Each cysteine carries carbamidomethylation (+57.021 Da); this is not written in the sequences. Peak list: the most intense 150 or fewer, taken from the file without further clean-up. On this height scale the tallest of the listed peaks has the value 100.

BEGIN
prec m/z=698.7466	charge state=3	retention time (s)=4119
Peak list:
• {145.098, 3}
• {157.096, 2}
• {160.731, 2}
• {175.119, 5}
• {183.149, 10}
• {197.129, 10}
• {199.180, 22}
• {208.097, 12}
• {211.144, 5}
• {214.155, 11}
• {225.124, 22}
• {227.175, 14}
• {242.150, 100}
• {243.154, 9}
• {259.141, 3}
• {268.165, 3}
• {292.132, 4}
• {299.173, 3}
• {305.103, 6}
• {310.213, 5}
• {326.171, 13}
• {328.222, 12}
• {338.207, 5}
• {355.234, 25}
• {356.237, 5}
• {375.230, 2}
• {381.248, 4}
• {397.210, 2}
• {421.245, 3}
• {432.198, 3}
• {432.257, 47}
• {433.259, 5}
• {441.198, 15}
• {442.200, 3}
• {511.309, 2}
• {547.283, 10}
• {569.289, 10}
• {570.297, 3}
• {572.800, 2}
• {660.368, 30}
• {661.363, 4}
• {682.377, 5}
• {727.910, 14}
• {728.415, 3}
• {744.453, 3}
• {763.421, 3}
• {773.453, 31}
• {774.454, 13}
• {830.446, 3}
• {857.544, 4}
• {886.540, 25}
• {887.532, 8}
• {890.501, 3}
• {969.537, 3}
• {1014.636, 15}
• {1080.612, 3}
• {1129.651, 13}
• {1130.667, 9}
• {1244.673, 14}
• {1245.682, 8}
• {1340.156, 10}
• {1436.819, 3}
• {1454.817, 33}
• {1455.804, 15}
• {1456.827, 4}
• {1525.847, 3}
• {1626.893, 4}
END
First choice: LQLITAPLDDKLILDGVTR
Posterior probability: 0.99
Alternatives: nothing close
Modified residues: none
Calculated monoisotopic mass: 2093.2096 Da
Share of listed intensity explained: 83%
Bond coverage: 15 of 18
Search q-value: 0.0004
Protein: Branched-chain-amino-acid aminotransferase (SMACR_05595, A0A8S8ZEV9)
Position in protein: 293-311
Measured neutral mass: 2093.218 Da
Explained peaks: 157.10 internal-GV, 175.12 y1+, 183.15 internal-PL-CO, 199.18 internal-LI-CO, 211.14 internal-PL, 214.16 a2+, 225.12 b2-NH3+, 227.18 internal-LI, 242.15 b2+, 243.15 b2+ 13C, 259.14 y2-NH3+, 310.21 internal-LIT-H2O, 326.17 internal-PLD, 328.22 internal-LIT, 338.21 b3-NH3+, 355.23 b3+, 356.24 b3+ 13C, 375.23 y3+, 397.21 internal-APLD, 432.26 y4+, 433.26 y4+ 13C, 441.20 internal-PLDD, 442.20 internal-PLDD 13C, 547.28 y5+, 569.29 internal-PLDDK, 570.30 internal-PLDDK 13C, 660.37 y6+, 682.38 internal-PLDDKL, 727.91 y13++, 728.42 y13++ 13C, 763.42 y14++, 773.45 y7+, 774.45 y7+ 13C, 886.54 y8+, 1014.64 y9+, 1080.61 b10+, 1129.65 y10+, 1244.67 y11+, 1245.68 y11+ 13C, 1436.82 y13-H2O+, 1454.82 y13+, 1525.85 y14+, 1626.89 y15+

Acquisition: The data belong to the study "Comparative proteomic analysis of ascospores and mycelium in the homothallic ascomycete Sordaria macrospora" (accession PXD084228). The sample originates from Sordaria macrospora. Sample conditions: genotype: wild type; medium: SWG medium. The enzyme used for digestion was trypsin. Spectra were acquired by HCD fragmentation; the instrument was Q Exactive HF.